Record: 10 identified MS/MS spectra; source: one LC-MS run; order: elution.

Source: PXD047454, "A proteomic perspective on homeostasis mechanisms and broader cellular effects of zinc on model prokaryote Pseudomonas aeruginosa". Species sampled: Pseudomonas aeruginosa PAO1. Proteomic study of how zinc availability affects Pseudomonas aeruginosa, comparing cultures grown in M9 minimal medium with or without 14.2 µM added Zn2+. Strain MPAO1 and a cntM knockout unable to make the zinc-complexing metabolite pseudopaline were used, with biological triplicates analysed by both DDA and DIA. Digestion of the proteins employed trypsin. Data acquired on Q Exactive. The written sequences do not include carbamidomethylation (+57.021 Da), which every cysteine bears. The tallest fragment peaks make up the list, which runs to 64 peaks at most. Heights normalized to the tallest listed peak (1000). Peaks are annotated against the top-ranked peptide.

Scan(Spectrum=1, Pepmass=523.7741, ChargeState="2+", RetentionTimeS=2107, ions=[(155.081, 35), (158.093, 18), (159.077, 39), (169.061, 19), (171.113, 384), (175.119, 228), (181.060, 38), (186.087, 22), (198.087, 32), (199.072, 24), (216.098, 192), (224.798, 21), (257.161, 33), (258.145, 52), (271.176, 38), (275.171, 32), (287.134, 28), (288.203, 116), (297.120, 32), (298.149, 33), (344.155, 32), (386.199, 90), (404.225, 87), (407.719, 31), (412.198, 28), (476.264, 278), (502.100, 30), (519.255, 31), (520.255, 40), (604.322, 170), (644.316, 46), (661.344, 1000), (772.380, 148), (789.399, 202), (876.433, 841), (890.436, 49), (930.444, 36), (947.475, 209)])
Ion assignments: 175.119 = y1 +R, 288.203 = y2 +I, 476.264 = y4 +GM, 604.322 = y5 +Q, 661.344 = y6 +G, 789.399 = y7 +Q, 876.433 = y8 +S, 947.475 = y9 +A, 171.113 = b2 +VA, 258.145 = b3 +S, 386.199 = b4 +Q, 158.093 = y1-NH3, 271.176 = y2-NH3, 644.316 = y6-NH3, 772.380 = y7-NH3, 930.444 = y9-NH3, 159.077 = int AS, 186.087 = int QG, 198.087 = int SQ-H2O, 216.098 = int SQ, 287.134 = int ASQ, 344.155 = int ASQG
Peptide: VASQGQGMIR (prob. 99%)
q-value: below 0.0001

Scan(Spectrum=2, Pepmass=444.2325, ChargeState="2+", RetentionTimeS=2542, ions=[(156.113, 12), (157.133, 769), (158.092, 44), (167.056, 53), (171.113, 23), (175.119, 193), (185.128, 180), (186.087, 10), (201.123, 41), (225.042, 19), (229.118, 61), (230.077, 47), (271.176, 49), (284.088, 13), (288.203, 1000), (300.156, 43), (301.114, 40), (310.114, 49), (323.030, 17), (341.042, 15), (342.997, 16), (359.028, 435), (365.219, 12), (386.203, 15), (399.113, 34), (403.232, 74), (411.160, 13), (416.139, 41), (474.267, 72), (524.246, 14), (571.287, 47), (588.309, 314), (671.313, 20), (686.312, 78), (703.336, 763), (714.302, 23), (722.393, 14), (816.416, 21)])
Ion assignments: 175.119 = y1 +R, 288.203 = y2 +I, 403.232 = y3 +D, 474.267 = y4 +A, 588.309 = y5 +N, 703.336 = y6 +D, 816.416 = y7 +L, 185.128 = b2 +AL, 300.156 = b3 +D, 158.092 = y1-NH3, 271.176 = y2-NH3, 386.203 = y3-NH3, 571.287 = y5-NH3, 686.312 = y6-NH3, 157.133 = a2, 186.087 = int NA, 201.123 = int LD-CO, 229.118 = int LD, 230.077 = int DN, 301.114 = int DNA, 416.139 = int DNAD
Peptide: ALDNADIR (prob. 99%)
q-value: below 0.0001

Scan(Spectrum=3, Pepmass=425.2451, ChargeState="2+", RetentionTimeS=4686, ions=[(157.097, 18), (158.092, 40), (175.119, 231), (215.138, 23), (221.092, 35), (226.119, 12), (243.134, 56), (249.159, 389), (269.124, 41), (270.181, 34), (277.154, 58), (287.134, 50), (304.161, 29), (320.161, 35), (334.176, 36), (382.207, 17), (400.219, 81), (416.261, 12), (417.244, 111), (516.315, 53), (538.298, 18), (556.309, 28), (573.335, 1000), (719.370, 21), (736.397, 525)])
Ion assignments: 175.119 = y1 +R, 304.161 = y2 +E, 417.244 = y3 +L, 516.315 = y4 +V, 573.335 = y5 +G, 736.397 = y6 +Y, 277.154 = b2 +IY, 334.176 = b3 +G, 158.092 = y1-NH3, 287.134 = y2-NH3, 400.219 = y3-NH3, 556.309 = y5-NH3, 719.370 = y6-NH3, 249.159 = a2, 157.097 = int GV, 215.138 = int LE-CO, 221.092 = int YG, 243.134 = int LE, 270.181 = int GVL, 320.161 = int YGV
Peptide: IYGVLER (prob. 99%)
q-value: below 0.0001

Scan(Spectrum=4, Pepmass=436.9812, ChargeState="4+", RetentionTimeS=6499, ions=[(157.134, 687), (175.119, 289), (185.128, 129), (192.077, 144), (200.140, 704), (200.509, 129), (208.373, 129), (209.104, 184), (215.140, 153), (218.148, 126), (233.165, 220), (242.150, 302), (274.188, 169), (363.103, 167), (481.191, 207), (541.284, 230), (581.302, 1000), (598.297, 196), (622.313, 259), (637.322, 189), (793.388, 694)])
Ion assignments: 218.148 = y2 +AK, 581.302 = y5 +PEH, 793.388 = y7 +PD, 622.313 = y11++, 185.128 = b2 +LA, 242.150 = b3 +G, 200.140 = y2-H2O, 157.134 = a2, 209.104 = int AH
Peptide: LAGLFLEAHPDPEHAK (prob. 90%)
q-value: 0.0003

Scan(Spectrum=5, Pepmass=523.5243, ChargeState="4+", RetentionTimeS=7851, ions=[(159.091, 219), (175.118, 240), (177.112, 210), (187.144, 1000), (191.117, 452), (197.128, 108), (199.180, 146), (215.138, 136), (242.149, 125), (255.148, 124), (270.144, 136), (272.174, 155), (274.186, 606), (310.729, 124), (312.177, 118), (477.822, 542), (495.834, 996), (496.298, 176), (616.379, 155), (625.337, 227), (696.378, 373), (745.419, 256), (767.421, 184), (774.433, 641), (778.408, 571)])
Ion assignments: 175.118 = y1 +R, 312.177 = y2 +H, 496.298 = y4 +AL, 625.337 = y5 +E, 696.378 = y6 +A, 767.421 = y7 +A, 215.138 = b2 +TL, 197.128 = b2-H2O, 187.144 = a2
Peptide: TLQAVVDHGGFAQAAEALHR (prob. 90%)
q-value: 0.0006

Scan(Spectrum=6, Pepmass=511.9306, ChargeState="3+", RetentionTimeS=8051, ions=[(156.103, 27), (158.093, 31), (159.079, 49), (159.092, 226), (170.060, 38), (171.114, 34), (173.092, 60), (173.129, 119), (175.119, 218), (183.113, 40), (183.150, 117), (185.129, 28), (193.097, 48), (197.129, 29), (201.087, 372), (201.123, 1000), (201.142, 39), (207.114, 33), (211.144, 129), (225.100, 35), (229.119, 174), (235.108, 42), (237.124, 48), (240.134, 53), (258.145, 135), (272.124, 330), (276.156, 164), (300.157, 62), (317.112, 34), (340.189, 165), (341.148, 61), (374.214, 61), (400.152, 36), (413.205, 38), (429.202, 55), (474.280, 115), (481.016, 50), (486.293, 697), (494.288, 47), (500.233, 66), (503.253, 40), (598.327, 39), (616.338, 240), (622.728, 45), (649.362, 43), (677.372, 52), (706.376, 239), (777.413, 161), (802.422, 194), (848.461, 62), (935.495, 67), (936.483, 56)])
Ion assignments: 276.156 = y2 +EK, 486.293 = y4 +PL, 649.362 = y5 +Y, 706.376 = y6 +G, 777.413 = y7 +A, 848.461 = y8 +A, 935.495 = y9 +S, 229.119 = b2 +DI, 300.157 = b3 +A, 429.202 = b4 +E, 500.233 = b5 +A, 258.145 = y2-H2O, 201.123 = a2, 159.079 = int SA, 171.114 = int AV, 173.092 = int AE-CO, 183.150 = int PL-CO, 185.129 = int IA, 201.087 = int AE, 211.144 = int PL, 272.124 = int AEA, 340.189 = int PLE, 503.253 = int YPLE
Peptide: DIAEAVSAAGYPLEK (prob. 99%)
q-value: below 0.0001

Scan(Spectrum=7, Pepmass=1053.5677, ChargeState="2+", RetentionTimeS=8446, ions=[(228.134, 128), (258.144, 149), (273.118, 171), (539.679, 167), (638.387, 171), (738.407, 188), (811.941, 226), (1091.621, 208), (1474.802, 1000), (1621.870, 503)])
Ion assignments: 1091.621 = y11, 1474.802 = y15, 1621.870 = y16 +F, 228.134 = b2 +LN, 258.144 = int SAV, 273.118 = int NSA
Peptide: LNSAVFPSAQGGPLEHVIAAK (prob. 90%)
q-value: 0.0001

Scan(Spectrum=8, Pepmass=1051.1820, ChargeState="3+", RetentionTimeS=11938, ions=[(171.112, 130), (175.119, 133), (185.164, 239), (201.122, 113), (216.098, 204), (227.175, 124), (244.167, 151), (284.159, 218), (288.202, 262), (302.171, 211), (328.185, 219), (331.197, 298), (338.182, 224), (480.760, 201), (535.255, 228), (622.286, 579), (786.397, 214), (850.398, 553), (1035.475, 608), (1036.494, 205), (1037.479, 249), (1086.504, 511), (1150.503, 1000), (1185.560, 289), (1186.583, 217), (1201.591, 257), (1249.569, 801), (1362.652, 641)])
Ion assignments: 244.167 = y2 +PK, 331.197 = y3 +S, 535.255 = y5 +GM(ox), 622.286 = y6 +S, 850.398 = y8 +DI, 1035.475 = y10 +GQ, 1150.503 = y11 +D, 1249.569 = y12 +V, 1362.652 = y13 +L, 302.171 = b3 +STL, 786.397 = y8-CH4SO, 1086.504 = y11-CH4SO, 284.159 = b3-H2O, 171.112 = int GL, 201.122 = int SI, 216.098 = int TGG, 227.175 = int IL, 328.185 = int LVD
Peptide: STLMNCIAGLESITGGAILVDGQDISGM(ox)SPK (prob. 90%)
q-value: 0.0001

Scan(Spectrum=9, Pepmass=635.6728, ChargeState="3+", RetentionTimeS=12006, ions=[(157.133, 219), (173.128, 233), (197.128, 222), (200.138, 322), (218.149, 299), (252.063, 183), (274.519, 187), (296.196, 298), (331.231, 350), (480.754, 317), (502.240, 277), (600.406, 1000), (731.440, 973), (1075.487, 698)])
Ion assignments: 218.149 = y2 +AK, 331.231 = y3 +L, 600.406 = y6 +GVL, 731.440 = y7 +M, 1075.487 = b10, 200.138 = y2-H2O, 197.128 = int PV, 296.196 = int PVV
Peptide: YPVVGESLDDVMGVLLAK (prob. 90%)
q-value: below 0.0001

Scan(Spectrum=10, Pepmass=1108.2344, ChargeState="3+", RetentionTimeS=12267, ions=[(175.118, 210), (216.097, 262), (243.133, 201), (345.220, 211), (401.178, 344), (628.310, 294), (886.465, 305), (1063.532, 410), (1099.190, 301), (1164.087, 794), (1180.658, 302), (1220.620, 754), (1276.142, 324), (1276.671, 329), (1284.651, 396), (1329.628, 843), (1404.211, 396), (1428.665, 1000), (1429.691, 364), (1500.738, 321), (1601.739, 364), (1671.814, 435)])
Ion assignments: 175.118 = y1 +R, 345.220 = y3 +VA, 1063.532 = y10, 1329.628 = y12 +HE, 1428.665 = y13 +V, 1671.814 = y16 +ATA, 216.097 = b2 +TN, 401.178 = b4 +QG, 628.310 = b6 +VQ, 243.133 = int EI
Peptide: TNQGVQQQLAEIELVATAVHEMTATAQDVAR (prob. 90%)
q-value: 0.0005